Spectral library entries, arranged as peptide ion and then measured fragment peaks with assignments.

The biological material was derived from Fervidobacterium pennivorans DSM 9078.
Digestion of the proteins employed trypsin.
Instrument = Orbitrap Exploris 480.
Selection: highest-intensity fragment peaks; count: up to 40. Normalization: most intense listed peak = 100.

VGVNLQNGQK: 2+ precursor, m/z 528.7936
1036.498 : 20%
957.512 : 77% = y9
940.482 : 15% = y9-NH3
928.352 : 18%
812.399 : 14%
801.422 : 93% = y7
784.394 : 25% = y7-NH3
687.377 : 44% = y6
574.290 : 38% = y5
573.370 : 16%
557.266 : 32% = y5-NH3
556.283 : 14%
520.735 : 17%
449.724 : 18%
446.234 : 27% = y4
395.139 : 23%
377.129 : 39%
332.193 : 13% = y3
284.197 : 12%
281.113 : 33%
271.139 : 15% = internal-GVN
256.166 : 12% = b3
248.071 : 63%
235.108 : 16%
230.059 : 27%
226.545 : 76%
220.075 : 44%
214.118 : 14% = internal-VN
211.144 : 13%
207.112 : 13%
175.119 : 20%
173.128 : 13%
157.097 : 40% = b2
157.061 : 32%
147.113 : 30% = y1
136.075 : 12%
133.043 : 23%
130.086 : 19% = y1-NH3
129.102 : 100% = a2
120.081 : 70%
ID confidence: 0.99